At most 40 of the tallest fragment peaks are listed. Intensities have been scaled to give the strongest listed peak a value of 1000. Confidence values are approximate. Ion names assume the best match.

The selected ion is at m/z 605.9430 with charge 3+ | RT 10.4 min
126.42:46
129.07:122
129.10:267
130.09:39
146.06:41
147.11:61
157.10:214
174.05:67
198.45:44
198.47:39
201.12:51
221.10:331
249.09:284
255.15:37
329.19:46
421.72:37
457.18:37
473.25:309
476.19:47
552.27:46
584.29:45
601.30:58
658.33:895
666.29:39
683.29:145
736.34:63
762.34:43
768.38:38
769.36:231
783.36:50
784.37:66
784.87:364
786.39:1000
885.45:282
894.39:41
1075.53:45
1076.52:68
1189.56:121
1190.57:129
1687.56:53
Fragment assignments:
- y3+ +GPR, 329.19
- y5+ +GS, 473.25
- y6+ +Q, 601.30
- y7+ +G, 658.33
- y8+ +Q, 786.39
- y9+ +V, 885.45
- y10+ +W[+3.9949], 1075.53
- y11+ +N, 1189.56
- y15++, 784.37
- b2+ +M[+15.9949]T, 249.09
- y2-NH3+, 255.15
- y6-NH3+, 584.29
- y8-H2O+, 768.38
- y8-NH3+, 769.36
- b8-H2O++, 457.18
- a2+, 221.10
- int. PSGHNW[+3.9949], 683.29
- y11+ isotope, 1190.57
Top hit: M[+15.9949]TPSGHNW[+3.9949]VQGQGSGPR [high]
Mods: oxidation on M1 and oxidation to kynurenine on W8
Chemical formula: C74H114N26O26S
Calculated mass: 1814.8118 Da
Mass error: -2.6 ppm
Matched intensity: 69%
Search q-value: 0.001
Protein match: Elongation factor 3 (SMACR_03040, A0A8S8ZNZ7)
Location: 983-999
Protein's organism: Sordaria macrospora
Precursor neutral mass: 1814.807 Da
Order not fixed by the main ion series: M1-T2, P3-H6, G13-S14, G15-R17

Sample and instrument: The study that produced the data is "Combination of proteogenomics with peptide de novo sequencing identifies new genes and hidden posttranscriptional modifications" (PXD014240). The sample comes from Sordaria macrospora. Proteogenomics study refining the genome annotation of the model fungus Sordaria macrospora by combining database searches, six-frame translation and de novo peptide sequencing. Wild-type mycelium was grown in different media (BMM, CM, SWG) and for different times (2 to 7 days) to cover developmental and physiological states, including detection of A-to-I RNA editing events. Recorded for this sample: strain: R19027 (wild type); genotype: wild type; genome: PRJNA391581; material: mycelium; time: 7 days; medium: BMM liquid medium; method: trypsin digestion, pH 8. Digestion: trypsin.